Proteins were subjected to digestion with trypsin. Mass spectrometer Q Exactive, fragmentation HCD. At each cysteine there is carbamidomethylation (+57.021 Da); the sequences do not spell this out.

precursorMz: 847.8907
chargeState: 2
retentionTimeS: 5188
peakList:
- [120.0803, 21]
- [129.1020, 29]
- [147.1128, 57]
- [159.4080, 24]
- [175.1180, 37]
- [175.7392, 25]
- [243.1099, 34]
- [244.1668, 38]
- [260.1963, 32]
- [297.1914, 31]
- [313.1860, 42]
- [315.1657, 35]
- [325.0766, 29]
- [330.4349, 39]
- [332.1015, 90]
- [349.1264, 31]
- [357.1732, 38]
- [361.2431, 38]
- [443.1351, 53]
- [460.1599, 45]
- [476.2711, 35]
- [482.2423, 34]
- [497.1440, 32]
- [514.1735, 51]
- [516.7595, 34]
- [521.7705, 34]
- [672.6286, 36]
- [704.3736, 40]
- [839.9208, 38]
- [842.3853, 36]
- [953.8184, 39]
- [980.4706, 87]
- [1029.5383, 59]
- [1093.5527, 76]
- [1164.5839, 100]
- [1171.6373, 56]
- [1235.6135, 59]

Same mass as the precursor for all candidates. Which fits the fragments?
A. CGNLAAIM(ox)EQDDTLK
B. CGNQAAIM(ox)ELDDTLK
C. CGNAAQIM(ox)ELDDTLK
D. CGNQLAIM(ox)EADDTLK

CGNQAAIM(ox)ELDDTLK, candidate B. Matched b and y ions per candidate: 5 for A, 11 for B, 8 for C and 7 for D.

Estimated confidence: firm, 99%
Peaks accounted for: y1-18 = 129.1020; y1 = 147.1128; internal-NQ = 243.1099; y2 = 260.1963; b3 = 332.1015; y3 = 361.2431; b4-17 = 443.1351; b4 = 460.1599; y4 = 476.2711; b5-17 = 514.1735; y6 = 704.3736; y8 = 980.4706; y9-64 = 1029.5383; y9 = 1093.5527; y10 = 1164.5839; y11 = 1235.6135